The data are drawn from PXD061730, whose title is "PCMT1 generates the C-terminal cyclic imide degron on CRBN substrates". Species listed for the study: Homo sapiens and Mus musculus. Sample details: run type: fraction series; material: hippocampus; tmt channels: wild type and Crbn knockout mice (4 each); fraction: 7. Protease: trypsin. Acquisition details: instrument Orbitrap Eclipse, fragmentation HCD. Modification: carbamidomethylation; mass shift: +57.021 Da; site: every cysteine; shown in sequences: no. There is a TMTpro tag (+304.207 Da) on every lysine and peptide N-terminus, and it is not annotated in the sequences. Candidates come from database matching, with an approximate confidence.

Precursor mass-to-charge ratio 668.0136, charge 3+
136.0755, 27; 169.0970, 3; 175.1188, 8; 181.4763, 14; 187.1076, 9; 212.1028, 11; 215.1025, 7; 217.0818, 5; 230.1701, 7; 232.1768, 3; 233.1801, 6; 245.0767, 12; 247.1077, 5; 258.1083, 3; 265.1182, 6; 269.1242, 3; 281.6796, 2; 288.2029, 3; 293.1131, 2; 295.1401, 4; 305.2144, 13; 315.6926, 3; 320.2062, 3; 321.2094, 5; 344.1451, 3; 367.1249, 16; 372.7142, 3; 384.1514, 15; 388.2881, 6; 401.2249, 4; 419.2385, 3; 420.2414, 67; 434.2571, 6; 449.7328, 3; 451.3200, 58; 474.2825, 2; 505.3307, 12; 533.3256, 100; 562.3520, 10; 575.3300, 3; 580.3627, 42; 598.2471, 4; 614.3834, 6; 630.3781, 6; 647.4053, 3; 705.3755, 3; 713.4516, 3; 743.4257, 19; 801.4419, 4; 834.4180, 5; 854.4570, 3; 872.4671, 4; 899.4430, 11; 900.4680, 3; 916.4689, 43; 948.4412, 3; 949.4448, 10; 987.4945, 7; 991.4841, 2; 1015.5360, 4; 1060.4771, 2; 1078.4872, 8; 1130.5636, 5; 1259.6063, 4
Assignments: Imm-Y 136.0755, internal DV-CO 187.1076, internal PN 212.1028, internal DV 215.1025, internal DE-CO 217.0818, internal DE 245.0767, internal EY-CO 265.1182, internal PNG 269.1242, y2-H2O^2 281.6796, internal EY 293.1131, cleaved tag 305.2144, internal VDE 344.1451, internal PNGD 384.1514, b1 420.2414, y1 451.3200, a2 505.3307, b2 533.3256, y2-H2O 562.3520, y2 580.3627, internal PNGDVD 598.2471, b3 630.3781, y3 743.4257, b5 801.4419, y4-H2O 854.4570, y4 872.4671, b6-NH3 899.4430, b6 916.4689, y5 987.4945, b7 1015.5360, b8 1130.5636, b9 1259.6063
Possible peptides: {"DLPNGDVDEYEK": "confident"}
Mods: only the fixed ones; Elemental formula: C75[13C]14H138N16[15N]4O31; Precursor error: +0.1 ppm; Intensity explained: 76%; Protein: ATP-dependent RNA helicase DDX50 (Ddx50, Q99MJ9); Measured neutral mass: 2001.019 Da; Residues whose order the peaks leave open: N4-G5